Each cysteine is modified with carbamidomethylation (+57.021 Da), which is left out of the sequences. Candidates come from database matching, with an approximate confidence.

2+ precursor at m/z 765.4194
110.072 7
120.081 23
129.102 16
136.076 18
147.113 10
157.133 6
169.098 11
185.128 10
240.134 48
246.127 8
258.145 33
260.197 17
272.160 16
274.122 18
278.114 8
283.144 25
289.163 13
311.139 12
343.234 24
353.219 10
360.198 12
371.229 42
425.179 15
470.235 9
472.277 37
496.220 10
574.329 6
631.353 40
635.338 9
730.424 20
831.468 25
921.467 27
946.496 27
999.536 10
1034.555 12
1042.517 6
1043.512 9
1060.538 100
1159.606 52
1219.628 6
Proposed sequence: VSALVNDTVGTLAGGR, 99%
Modified residues: none
Error: +2.2 ppm
Bonds covered: 10 of 15
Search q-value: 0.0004
Fragment assignments: 1060.538 -> y11 | 1159.606 -> y12 | 240.134 -> b3-H2O | 371.229 -> b4 | 631.353 -> y7 | 258.145 -> b3 | 946.496 -> y10 | 831.468 -> y9 | 343.234 -> a4 | 730.424 -> y8 | 272.160 -> internal SAL | 289.163 -> y3 | 360.198 -> y4 | 169.098 -> b2-H2O | 185.128 -> internal AL | 353.219 -> b4-H2O | 1043.512 -> y11-NH3 | 574.329 -> y6 | 157.133 -> internal AL-CO

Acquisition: Protease used: trypsin. Run on Q Exactive HF.